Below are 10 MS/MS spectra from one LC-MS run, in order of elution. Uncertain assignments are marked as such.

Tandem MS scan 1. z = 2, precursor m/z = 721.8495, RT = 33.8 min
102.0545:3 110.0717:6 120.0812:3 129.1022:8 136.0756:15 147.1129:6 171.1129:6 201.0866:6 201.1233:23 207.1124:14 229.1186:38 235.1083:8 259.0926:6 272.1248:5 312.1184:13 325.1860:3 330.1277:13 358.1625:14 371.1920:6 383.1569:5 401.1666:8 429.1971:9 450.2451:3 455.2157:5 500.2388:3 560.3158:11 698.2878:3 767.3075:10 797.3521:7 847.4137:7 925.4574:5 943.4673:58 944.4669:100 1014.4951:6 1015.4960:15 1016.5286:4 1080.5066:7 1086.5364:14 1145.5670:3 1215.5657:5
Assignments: y1 +K at 147.1129, y5 at 560.3158, y9 at 943.4673, y10 +A at 1014.4951, b2 +VE at 229.1186, b3 +E at 358.1625, b4 +A at 429.1971, b5 +A at 500.2388, y1-H2O at 129.1022, y9-H2O at 925.4574, a2 at 201.1233, EAA internal at 272.1248, EEA-H2O internal at 312.1184, EEA internal at 330.1277, EEAA internal at 401.1666, imm. E at 102.0545
Best hit: VEEAAPGNDGWAVK [90%]
Cleavages seen: 6 of 13

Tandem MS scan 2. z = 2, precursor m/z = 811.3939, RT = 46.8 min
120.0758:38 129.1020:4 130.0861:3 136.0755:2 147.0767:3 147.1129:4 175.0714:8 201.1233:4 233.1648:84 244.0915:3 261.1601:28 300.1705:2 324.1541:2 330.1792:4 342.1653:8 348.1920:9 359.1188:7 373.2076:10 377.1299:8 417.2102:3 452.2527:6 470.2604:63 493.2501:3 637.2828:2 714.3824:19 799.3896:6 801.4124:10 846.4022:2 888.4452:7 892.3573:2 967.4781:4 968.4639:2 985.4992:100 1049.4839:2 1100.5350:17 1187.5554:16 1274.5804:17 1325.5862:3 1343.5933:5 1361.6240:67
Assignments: y1 +K at 147.1129, y3 +PE at 373.2076, y4 +P at 470.2604, y6 +PF at 714.3824, y7 +S at 801.4124, y8 +S at 888.4452, y9 +P at 985.4992, y9 2+ at 493.2501, y10 +D at 1100.5350, y11 +S at 1187.5554, y12 +S at 1274.5804, y13 +S at 1361.6240, b2 +FI at 261.1601, b3 +S at 348.1920, b6 +SSD at 637.2828, y1-H2O at 129.1020, y1-NH3 at 130.0861, y4-H2O at 452.2527, y9-NH3 at 968.4639, b3-H2O at 330.1792, b4-H2O at 417.2102, a2 at 233.1648, SS-CO internal at 147.0767, SS internal at 175.0714, IS internal at 201.1233, PPE internal at 324.1541, SSSD internal at 377.1299
Best hit: FISSSDPSSPFPPEK [99%]
Cleavages seen: 11 of 14

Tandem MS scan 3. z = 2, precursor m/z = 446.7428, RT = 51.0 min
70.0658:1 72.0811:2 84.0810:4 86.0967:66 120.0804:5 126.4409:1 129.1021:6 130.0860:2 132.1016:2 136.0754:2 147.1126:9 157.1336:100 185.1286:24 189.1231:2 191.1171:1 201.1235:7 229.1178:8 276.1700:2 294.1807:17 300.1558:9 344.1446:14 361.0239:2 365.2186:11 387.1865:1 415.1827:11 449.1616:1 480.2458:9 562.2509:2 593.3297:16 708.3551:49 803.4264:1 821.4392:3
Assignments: y1 +K at 147.1126, y2 +F at 294.1807, y3 +A at 365.2186, y4 +D at 480.2458, y5 +L at 593.3297, y6 +D at 708.3551, y7 +L at 821.4392, b2 +AL at 185.1286, b3 +D at 300.1558, y1-H2O at 129.1021, y1-NH3 at 130.0860, y2-H2O at 276.1700, y7-H2O at 803.4264, a2 at 157.1336, LD-CO internal at 201.1235, LD internal at 229.1178, DLD internal at 344.1446, DLDA internal at 415.1827, imm. K-NH3 at 84.0810, imm. L/I at 86.0967, imm. F at 120.0804
Best hit: ALDLDAFK [99%]
Cleavages seen: 7 of 7

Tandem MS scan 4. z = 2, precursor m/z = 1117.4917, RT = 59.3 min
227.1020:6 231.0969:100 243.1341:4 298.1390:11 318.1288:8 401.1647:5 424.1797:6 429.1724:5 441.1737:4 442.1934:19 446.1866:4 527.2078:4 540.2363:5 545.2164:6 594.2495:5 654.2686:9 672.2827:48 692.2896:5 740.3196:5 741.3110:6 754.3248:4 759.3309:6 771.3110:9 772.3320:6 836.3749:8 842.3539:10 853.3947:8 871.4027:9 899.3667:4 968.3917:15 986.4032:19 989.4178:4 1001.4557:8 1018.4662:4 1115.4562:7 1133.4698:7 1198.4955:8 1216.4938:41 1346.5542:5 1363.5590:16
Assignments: y2 +PD at 231.0969, y3 +S at 318.1288, y5 +AG at 446.1866, y7 +PE at 672.2827, y13 at 1216.4938, y14 +F at 1363.5590, b2 +IE at 243.1341, b6-NH3 at 654.2686, b8-H2O at 853.3947, b9-NH3 at 1001.4557, PE internal at 227.1020, PEA internal at 298.1390, PTSD internal at 401.1647, ANQD internal at 429.1724, PEAGS internal at 442.1934, PTSDGS internal at 545.2164
Best hit: IEANQDTVFPTSDGSPEAGSPD [90%]
Cleavages seen: 7 of 21

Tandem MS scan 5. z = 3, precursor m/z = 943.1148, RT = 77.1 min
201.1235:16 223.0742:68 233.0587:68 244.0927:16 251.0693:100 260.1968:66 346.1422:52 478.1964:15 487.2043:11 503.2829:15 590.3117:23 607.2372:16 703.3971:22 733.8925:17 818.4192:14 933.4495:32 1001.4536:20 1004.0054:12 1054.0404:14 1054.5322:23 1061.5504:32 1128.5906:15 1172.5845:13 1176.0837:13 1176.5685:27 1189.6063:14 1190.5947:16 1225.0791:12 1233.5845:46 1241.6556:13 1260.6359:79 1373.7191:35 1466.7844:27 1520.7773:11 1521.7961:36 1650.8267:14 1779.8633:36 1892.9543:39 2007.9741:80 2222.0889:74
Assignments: y2 +IK at 260.1968, y5 +GAD at 503.2829, y6 +S at 590.3117, y7 +L at 703.3971, y8 +D at 818.4192, y9 +D at 933.4495, y10 +K at 1061.5504, y11 +Q at 1189.6063, y12 +A at 1260.6359, y13 +I at 1373.7191, y14 +F at 1520.7773, y18 2+ at 1004.0054, b2 +M[+31.9898]S at 251.0693, b4 +LN at 478.1964, b5 +E at 607.2372, y11-NH3 at 1172.5845, b2-H2O at 233.0587, b3-H2O at 346.1422, a2 at 223.0742, SL internal at 201.1235, NE internal at 244.0927, DLEE internal at 487.2043
Best hit: M[+31.9898]SLNEDVDLEEFIAQKDDLSGADIK [85%]
Cleavages seen: 15 of 24

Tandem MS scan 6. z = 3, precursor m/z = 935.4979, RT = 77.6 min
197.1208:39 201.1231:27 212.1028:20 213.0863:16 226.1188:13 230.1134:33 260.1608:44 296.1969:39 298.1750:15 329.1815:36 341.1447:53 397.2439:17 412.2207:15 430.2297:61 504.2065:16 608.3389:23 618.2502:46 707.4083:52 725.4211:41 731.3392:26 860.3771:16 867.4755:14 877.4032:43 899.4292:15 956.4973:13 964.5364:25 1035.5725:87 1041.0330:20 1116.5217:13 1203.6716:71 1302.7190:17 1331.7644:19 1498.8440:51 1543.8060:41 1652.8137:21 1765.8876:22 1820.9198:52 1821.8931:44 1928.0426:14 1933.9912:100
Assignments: y2 +IQ at 260.1608, y7 at 877.4032, y10 +APA at 1116.5217, y17 2+ at 956.4973, b2 +SL at 201.1231, b3 +Q at 329.1815, b4 +T at 430.2297, b7 +PVV at 725.4211, b13 at 1331.7644, b19 at 1928.0426, b19 2+ at 964.5364, y7-NH3 at 860.3771, b4-H2O at 412.2207, b6-H2O at 608.3389, b7-H2O at 707.4083, APG internal at 226.1188, PVV internal at 296.1969, TPV internal at 298.1750, PQD internal at 341.1447, TPVV internal at 397.2439, PQDY internal at 504.2065, PQDYN internal at 618.2502, PQDYNI internal at 731.3392
Best hit: SLQTPVVPAPGQRPIFAPAPQDYNIQ [90%]
Cleavages seen: 9 of 25

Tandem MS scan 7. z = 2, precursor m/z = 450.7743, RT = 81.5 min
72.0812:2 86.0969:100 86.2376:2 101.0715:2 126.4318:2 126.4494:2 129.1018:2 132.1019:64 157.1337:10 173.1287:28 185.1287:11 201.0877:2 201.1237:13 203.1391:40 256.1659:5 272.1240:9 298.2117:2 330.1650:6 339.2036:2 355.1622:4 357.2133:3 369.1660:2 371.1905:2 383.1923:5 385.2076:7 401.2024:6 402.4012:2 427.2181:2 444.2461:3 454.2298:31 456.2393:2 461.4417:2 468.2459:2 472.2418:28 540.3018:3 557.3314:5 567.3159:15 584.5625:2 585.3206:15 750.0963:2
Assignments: y1 +L at 132.1019, y2 +A at 203.1391, b2 +TV at 201.1237, b3 +E at 330.1650, b4 +A at 401.2024, b5 +A at 472.2418, b6 +I at 585.3206, y2-H2O at 185.1287, y3-H2O at 298.2117, b4-H2O at 383.1923, b5-H2O at 454.2298, b6-H2O at 567.3159, a2 at 173.1287, a5 at 444.2461, a6 at 557.3314, EA internal at 201.0877, AAI internal at 256.1659, EAA internal at 272.1240, VEAA internal at 371.1905, EAAI internal at 385.2076, imm. V at 72.0812, imm. L/I at 86.0969
Best hit: TVEAAILAL [99%]
Cleavages seen: 7 of 8

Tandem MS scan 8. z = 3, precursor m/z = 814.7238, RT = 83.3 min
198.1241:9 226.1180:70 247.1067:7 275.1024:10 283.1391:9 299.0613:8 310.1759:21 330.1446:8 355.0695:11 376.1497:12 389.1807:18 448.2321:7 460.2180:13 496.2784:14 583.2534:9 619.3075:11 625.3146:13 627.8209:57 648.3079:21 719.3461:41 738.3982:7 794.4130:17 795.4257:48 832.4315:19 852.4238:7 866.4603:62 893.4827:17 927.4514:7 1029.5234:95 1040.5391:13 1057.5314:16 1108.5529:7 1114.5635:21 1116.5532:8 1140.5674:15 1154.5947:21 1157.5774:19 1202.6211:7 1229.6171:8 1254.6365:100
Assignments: y3 +SWR at 448.2321, y5 +AE at 648.3079, y6 +A at 719.3461, y7 +I at 832.4315, y9 +PQ at 1057.5314, y10 +G at 1114.5635
Best hit: STTNEIFN[+0.9840]SYGIGPQIAAESWR [40%]; STTN[+0.9840]EIFNSYGIGPQIAAESWR [35%]
Same sequence; the site is what is uncertain.

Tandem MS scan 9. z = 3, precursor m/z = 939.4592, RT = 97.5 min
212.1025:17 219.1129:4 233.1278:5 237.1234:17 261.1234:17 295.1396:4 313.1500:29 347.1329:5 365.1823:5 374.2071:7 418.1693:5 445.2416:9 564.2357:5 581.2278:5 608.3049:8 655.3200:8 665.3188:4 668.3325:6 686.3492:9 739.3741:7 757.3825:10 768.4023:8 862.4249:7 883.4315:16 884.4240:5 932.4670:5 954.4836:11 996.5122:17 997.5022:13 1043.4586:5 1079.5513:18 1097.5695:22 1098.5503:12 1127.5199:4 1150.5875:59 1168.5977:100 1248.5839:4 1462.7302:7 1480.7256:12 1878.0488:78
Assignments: y2 +AF at 237.1234, y4 +AG at 365.1823, b2 +FA at 219.1129, b6 at 655.3200, b7 +L at 768.4023, b8 +D at 883.4315, b9 +L at 996.5122, b10 +T at 1097.5695, b11 +A at 1168.5977, b10-H2O at 1079.5513, b11-H2O at 1150.5875, b14-H2O at 1462.7302, b16-NH3 2+ at 862.4249, b18-NH3 2+ at 954.4836, PN internal at 212.1025, PY-CO internal at 233.1278, PY internal at 261.1234, PNT-H2O internal at 295.1396, PNT internal at 313.1500, PYI internal at 374.2071, PYIA internal at 445.2416, PYIAY internal at 608.3049, PNTPYI internal at 686.3492
Best hit: FAGLEHLDLTAPNTPYIAYGGSYAGAF [90%]
Cleavages seen: 9 of 26

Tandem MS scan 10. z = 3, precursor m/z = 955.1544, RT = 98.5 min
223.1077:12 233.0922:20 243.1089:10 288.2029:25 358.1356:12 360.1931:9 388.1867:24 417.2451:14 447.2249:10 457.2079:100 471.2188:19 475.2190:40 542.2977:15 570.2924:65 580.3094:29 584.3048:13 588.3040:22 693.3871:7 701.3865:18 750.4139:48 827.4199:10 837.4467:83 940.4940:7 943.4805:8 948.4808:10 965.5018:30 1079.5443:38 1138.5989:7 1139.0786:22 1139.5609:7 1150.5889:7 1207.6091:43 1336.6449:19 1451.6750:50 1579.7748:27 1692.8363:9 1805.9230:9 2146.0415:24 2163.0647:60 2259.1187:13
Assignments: y2 +LR at 288.2029, y3 +E at 417.2451, y4 +Y at 580.3094, y5 +L at 693.3871, y6 +G at 750.4139, y7 +S at 837.4467, y8 +Q at 965.5018, y9 +N at 1079.5443, y10 +A at 1150.5889, y11 +G at 1207.6091, y12 +E at 1336.6449, y13 +D at 1451.6750, y14 +K at 1579.7748, y15 +L at 1692.8363, y16 +L at 1805.9230, y19 +NQD at 2163.0647, b3 +[-18.0106]-ELY at 388.1867, b4 +S at 475.2190, b5 +L at 588.3040, b6 +I at 701.3865, b8 +NQ at 943.4805, y8-NH3 at 948.4808, y19-NH3 at 2146.0415, y20-NH3 at 2259.1187, b4-H2O at 457.2079, b5-H2O at 570.2924, a3 at 360.1931, a4 at 447.2249, NQ internal at 243.1089, NQD internal at 358.1356, INQD internal at 471.2188
Best hit: [-18.0106]-ELYSLINQDLLKDEGANQSGLYELR [75%]

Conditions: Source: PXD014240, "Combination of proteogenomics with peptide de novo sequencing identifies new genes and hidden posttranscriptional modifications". Species: Sordaria macrospora. The sample: strain: R19027 (wild type); genotype: wild type; genome: PRJNA391581; material: mycelium; time: 7 days; medium: BMM liquid medium; method: trypsin digestion, pH 8. Proteolytic enzyme: trypsin.